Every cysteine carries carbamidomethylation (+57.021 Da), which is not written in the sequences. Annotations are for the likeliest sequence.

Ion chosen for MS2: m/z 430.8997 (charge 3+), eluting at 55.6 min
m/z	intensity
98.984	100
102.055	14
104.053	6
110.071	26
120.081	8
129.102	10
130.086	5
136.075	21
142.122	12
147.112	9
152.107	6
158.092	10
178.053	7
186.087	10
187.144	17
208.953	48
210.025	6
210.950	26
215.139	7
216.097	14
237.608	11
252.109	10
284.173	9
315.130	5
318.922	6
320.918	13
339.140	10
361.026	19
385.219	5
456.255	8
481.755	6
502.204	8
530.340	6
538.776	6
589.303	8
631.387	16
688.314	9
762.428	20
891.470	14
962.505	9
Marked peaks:
- 147.112: y1 +K
- 530.340: y4 +NLR
- 631.387: y5 +T
- 762.428: y6 +M
- 891.470: y7 +E
- 962.505: y8 +A
- 481.755: y8²⁺
- 538.776: y9²⁺ +N
- 589.303: y10²⁺ +T
- 215.139: b2 +LT
- 129.102: y1-H2O
- 130.086: y1-NH3
- 187.144: a2
- 315.130: int(NAE)
- 102.055: imm. E
- 104.053: imm. M
Interpretation: LTNAEMTNLRK
Chance of being right: 0.99
Mods: none | Monoisotopic mass: 1289.6762 Da | Explained intensity: 28% | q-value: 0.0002 | Observed mass: 1289.677 Da

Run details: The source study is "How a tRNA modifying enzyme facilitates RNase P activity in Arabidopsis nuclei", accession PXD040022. Taxonomy: Nicotiana benthamiana. Conditions of this sample: material: leaves; extract: immunoprecipitation. The enzyme used for digestion was trypsin. MS instrument: Q Exactive.